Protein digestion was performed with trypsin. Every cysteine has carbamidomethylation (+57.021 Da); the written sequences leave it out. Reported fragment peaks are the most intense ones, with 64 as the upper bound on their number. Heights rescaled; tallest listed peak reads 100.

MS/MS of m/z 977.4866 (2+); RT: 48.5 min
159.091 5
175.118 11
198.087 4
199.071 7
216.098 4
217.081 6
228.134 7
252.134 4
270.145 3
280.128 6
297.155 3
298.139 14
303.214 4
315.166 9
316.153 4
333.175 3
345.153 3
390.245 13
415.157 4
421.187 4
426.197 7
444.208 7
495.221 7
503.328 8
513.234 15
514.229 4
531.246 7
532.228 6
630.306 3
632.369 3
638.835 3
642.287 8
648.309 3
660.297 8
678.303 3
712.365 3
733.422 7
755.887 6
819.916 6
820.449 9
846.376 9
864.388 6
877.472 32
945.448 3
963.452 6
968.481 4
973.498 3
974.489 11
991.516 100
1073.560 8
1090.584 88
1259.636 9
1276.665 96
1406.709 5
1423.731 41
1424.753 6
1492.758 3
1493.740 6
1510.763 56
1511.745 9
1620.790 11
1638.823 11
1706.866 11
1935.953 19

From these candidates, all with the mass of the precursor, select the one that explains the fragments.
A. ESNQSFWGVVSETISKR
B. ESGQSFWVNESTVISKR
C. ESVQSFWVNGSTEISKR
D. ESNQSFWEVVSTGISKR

Best fit: C
The counts of b and y ions that match are 7 for A, 5 for B, 25 for C and 5 for D.

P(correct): 0.99
Annotated peaks:
991.52 → y9
1276.67 → y11
1090.58 → y10
1510.76 → y13
1423.73 → y12
877.47 → y8
513.23 → b5-H2O
298.14 → b3-H2O
390.25 → y3
175.12 → y1
1638.82 → y14
974.49 → y9-NH3
846.38 → b7-H2O
820.45 → y7
315.17 → internal-SVQ
1259.64 → y11-NH3
660.30 → b6-H2O
503.33 → y4
1073.56 → y10-NH3
228.13 → internal-VQ
199.07 → b2-H2O
531.25 → b5
426.20 → b4-H2O
444.21 → b4
733.42 → y6
864.39 → b7
1493.74 → y13-NH3
755.89 → y13++
217.08 → b2
963.45 → b8
819.92 → y14++
159.09 → imm. W
1406.71 → y12-NH3
216.10 → internal-QS
198.09 → internal-QS-H2O
303.21 → y2
421.19 → internal-SFW
316.15 → b3
968.48 → precursor-H2O++
297.16 → internal-SVQ-H2O
945.45 → b8-H2O
638.84 → y11++
632.37 → y5
973.50 → y9-H2O
1492.76 → y13-H2O
678.30 → b6
712.37 → y12++